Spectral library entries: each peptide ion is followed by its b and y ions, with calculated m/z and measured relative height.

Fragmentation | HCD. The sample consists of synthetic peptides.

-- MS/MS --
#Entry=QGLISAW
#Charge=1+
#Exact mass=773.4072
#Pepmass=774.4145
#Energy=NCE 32
#Ion m/z;rel. int.;assignment
186.087;20;b2
205.097;17;y1
276.134;9;y2
299.171;100;b3
363.166;4;y3
412.255;9;b4
499.287;6;b5
570.325;5;b6

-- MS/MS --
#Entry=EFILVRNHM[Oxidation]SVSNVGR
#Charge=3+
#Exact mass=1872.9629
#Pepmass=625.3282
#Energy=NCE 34
#Ion m/z;rel. int.;assignment
175.119;26;y1
232.140;7;y2
277.118;72;b2
331.209;7;y3
390.202;16;b3
433.213;2;y8 2+
445.252;11;y4
501.743;5;y9 2+
503.286;3;b4
505.283;11;b8 2+
532.284;56;y5
558.764;2;y10 2+
578.800;30;b9 2+
622.316;5;b10 2+
631.352;31;y6
636.815;26;y11 2+
686.349;59;y12 2+
718.384;87;y7
742.891;100;y13 2+
772.388;3;b13 2+
799.433;62;y14 2+
865.420;11;y8
872.499;10;b7
872.967;5;y15 2+
1009.558;8;b8
1116.521;3;y10

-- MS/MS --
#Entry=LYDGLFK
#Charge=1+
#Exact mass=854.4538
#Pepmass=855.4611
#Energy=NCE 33
#Ion m/z;rel. int.;assignment
147.113;26;y1
277.155;24;b2
294.181;100;y2
392.182;16;b3
407.265;14;y3
449.203;56;b4
464.287;62;y4
562.287;14;b5
579.314;37;y5
709.356;3;b6
742.377;16;y6

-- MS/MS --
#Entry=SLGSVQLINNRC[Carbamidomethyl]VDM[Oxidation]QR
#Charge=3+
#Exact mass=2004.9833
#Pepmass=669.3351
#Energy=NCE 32
#Ion m/z;rel. int.;assignment
175.119;11;y1
201.123;30;b2
258.145;12;b3
303.178;1;y2
345.177;4;b4
444.245;1;b5
450.213;14;y3
490.724;1;y7 2+
547.745;3;y8 2+
565.240;1;y4
604.767;10;y9 2+
661.309;19;y10 2+
717.851;25;y11 2+
781.880;46;y12 2+
824.339;2;y6
831.414;18;y13 2+
874.930;14;y14 2+
903.441;100;y15 2+
1342.690;1;b12

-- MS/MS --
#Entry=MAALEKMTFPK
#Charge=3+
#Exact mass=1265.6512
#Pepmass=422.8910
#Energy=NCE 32
#Ion m/z;rel. int.;assignment
147.113;24;y1
203.085;18;b2
244.166;100;y2
274.122;11;b3
376.212;5;y6 2+
387.206;2;b4
391.234;13;y3
440.733;5;y7 2+
492.282;13;y4
497.276;16;y8 2+
516.249;1;b5
532.794;22;y9 2+
568.313;19;y10 2+
623.322;25;y5
644.344;4;b6
751.417;28;y6
876.432;1;b8
880.460;25;y7
993.544;9;y8